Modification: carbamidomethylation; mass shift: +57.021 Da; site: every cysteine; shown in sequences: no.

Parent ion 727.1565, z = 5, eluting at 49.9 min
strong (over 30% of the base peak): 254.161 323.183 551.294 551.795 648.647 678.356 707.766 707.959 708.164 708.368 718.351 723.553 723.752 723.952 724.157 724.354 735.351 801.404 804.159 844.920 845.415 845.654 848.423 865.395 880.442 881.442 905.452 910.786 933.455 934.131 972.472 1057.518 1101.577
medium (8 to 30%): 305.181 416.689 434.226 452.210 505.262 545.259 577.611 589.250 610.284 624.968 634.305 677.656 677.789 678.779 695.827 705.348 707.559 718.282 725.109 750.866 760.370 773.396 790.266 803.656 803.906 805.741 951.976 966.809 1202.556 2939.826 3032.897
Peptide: RPS[Phospho]PAKDASVETAKPDAAASGEGEKPVAVTEAEGTK
How sure: 0.98
Modifications: phosphorylation on S3
Chemical formula: C149H248N43O60P
Calculated mass: 3630.7414 Da
Precursor mass error: +1.3 ppm
Bond coverage: 21 of 35
Precursor neutral mass: 3630.746 Da
Order taken from the database: R1-P2, S3-A5, K6-D7, E11-A13, P15-D16, G21-E22, G23-K25, P26-V27, G34-K36
Identified fragments: 254.161 b(2), 305.181 y(3), 323.183 b(3)-H3PO4, 416.689 b(7)^2+, 434.226 y(4), 452.210 b(8)^2+, 505.262 y(5), 545.259 b(10)^2+, 551.294 y(11)^2+, 551.795 y(11)^2+ iso1, 577.611 b(16)^3+, 589.250 b(5), 624.968 b(18)^3+, 634.305 y(6), 648.647 b(19)^3+, 677.656 b(20)^3+, 695.827 b(13)^2+, 705.348 y(22)^3+, 707.559 p-H3PO4^5+, 707.766 p-H3PO4^5+ iso1, 708.368 y(14)^2+, 723.553 p-H2O^5+, 723.752 p-NH3^5+, 723.952 p-NH3^5+ iso1, 724.157 p-NH3^5+ iso2, 724.354 p-NH3^5+ iso3, 735.351 y(7), 750.866 b(14)-H2O^2+, 801.404 y(16)^2+, 844.920 y(17)^2+, 845.415 y(17)^2+ iso1, 848.423 y(26)^3+, 880.442 y(18)^2+, 881.442 y(27)^3+, 905.452 y(9), 933.455 b(28)^3+, 934.131 y(29)^3+, 972.472 b(19)^2+, 1057.518 y(22)^2+, 1101.577 y(11)

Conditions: Biological source: Arabidopsis thaliana. Sample details: strain: Col-0; genotype: wild type; material: root; treatment: abscisic acid (ABA); dose: 50 µM; time: 0 min; extract: phosphopeptide enrichment (HAMMOC). The digesting enzyme was trypsin. Acquired on Q Exactive with HCD.